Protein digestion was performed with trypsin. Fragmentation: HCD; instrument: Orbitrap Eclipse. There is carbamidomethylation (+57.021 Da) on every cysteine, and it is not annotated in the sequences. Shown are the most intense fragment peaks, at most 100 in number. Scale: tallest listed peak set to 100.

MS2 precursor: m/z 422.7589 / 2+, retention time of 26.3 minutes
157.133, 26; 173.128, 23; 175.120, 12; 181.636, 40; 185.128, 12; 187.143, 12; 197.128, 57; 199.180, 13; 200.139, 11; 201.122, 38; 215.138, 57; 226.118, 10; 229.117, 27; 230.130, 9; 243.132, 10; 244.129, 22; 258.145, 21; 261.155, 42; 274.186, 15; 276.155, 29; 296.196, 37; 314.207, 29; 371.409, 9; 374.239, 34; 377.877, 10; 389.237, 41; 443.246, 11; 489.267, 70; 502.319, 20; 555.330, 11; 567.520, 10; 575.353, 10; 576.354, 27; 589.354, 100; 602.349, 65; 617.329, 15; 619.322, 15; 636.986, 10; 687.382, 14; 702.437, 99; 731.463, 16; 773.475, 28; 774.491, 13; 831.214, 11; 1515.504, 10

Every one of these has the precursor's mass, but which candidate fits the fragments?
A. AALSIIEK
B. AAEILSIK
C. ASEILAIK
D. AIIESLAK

The peptide is AALSIIEK (A). Number of matched b and y ions: 6 for A, 2 for B, 1 for C and 2 for D.

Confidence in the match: secure, 99%
Peaks accounted for: 589.354 = y(5); 702.437 = y(6); 389.237 = y(3); 296.196 = int LSI-18; 276.155 = y(2); 314.207 = int LSI; 773.475 = y(7); 258.145 = y(2)-18; 502.319 = y(4); 443.246 = int SIIE